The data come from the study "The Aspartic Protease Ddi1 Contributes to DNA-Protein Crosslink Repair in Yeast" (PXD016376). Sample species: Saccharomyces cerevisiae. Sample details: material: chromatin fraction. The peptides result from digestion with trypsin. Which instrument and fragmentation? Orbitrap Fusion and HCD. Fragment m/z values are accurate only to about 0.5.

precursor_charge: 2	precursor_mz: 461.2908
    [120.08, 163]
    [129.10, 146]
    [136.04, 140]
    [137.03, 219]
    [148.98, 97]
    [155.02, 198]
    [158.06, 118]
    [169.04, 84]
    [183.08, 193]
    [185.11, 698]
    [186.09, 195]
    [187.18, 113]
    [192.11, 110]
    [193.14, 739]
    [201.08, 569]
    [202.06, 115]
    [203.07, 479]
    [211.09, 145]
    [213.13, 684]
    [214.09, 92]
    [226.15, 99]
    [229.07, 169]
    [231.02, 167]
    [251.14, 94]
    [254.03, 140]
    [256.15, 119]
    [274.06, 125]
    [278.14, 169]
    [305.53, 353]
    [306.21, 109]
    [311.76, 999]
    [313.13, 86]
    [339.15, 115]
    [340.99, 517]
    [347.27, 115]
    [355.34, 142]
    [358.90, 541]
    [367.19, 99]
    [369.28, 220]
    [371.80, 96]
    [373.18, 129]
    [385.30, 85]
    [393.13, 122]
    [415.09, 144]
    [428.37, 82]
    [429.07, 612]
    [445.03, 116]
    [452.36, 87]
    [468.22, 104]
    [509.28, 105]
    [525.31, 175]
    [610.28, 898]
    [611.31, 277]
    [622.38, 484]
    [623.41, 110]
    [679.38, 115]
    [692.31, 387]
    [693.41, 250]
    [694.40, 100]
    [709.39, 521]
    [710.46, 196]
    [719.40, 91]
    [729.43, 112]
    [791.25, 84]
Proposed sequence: VIVPQTVR(+10.01) - 90%
Mods: a heavy SILAC label on R8; Elemental formula: C35[13C]6H74N8[15N]4O11; Share of listed intensity explained: 27%; Backbone bonds with an ion: 3 of 7; Measured neutral mass: 920.567 Da; Order taken from the database: V1-I2, P4-Q5, T6-R8
Fragment annotation: y1 or a2 (185.11), b2 (213.13), y5++ (305.53), y6++ (355.34), y3-H2O (367.19), y3 (385.30), parent-H2O++ (452.36), y5 (610.28), y5 13C (611.31), y6 (709.39), y6 13C (710.46), b7-H2O (719.40)